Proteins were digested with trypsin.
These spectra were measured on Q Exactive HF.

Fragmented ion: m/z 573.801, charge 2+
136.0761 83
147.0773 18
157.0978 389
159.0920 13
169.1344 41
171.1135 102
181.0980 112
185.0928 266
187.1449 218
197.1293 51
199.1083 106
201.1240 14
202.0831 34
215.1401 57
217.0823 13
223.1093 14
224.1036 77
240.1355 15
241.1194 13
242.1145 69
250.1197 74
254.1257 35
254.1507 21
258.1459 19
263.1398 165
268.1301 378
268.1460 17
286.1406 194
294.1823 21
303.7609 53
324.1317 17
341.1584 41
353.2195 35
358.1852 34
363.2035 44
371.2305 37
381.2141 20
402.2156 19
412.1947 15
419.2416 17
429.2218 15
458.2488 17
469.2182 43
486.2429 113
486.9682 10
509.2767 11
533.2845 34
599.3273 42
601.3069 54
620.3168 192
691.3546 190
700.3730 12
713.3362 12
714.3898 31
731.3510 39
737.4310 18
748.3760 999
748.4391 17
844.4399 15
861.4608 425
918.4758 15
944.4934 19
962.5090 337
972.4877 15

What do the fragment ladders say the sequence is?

Neutral precursor mass: 1145.587 Da, from m/z 573.801 at charge 2+.

y series, read from the C-terminus, starting from water plus a proton (19.018):
y2 263.1398: +244.1220 = a mass that would fit F + P, or L/I + M
y3 419.2416: +156.1018 = R
y4 533.2845: +114.0429 = N
y5 620.3168: +87.0323 = S
y6 691.3546: +71.0378 = A
y7 748.3760: +57.0214 = G
y8 861.4608: +113.0848 = L/I
y9 962.5090: +101.0482 = T
Delta (MH+ - last y): 184.09 = a mass that would fit P + S

Series: b; read from: N-terminus; start: a proton (1.007):
b2 185.0928: +184.0855 = a mass that would fit P + S
b3 286.1406: +101.0478 = T

So far the sequence reads {184.0855}TLGASNR{244.1220}, with masses in place of the unread parts. I and L are not distinguished.

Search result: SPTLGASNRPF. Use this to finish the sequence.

SP weighs 184.085, for the gap of 184.0855.
PF weighs 244.121, for the gap of 244.1220.
The peptide's calculated mass is 1145.583 Da.

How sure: near certain, 99%
Peak labels:
| m/z | ion |
|---|---|
| 157.0978 | a2 |
| 171.1135 | int. LG |
| 181.0980 | int. PT-18 |
| 185.0928 | b2 |
| 187.1449 | int. TL-28 |
| 197.1293 | int. TL-18 |
| 199.1083 | int. PT |
| 202.0831 | int. SN |
| 215.1401 | int. TL |
| 258.1459 | a3 |
| 263.1398 | y2 |
| 268.1301 | b3-18 |
| 286.1406 | b3 |
| 358.1852 | int. SNR |
| 381.2141 | b4-18 |
| 402.2156 | y3-17 |
| 419.2416 | y3 |
| 429.2218 | int. ASNR |
| 509.2767 | b6-18 |
| 533.2845 | y4 |
| 620.3168 | y5 |
| 691.3546 | y6 |
| 731.3510 | y7-17 |
| 748.3760 | y7 |
| 844.4399 | y8-17 |
| 861.4608 | y8 |
| 944.4934 | y9-18 |
| 962.5090 | y9 |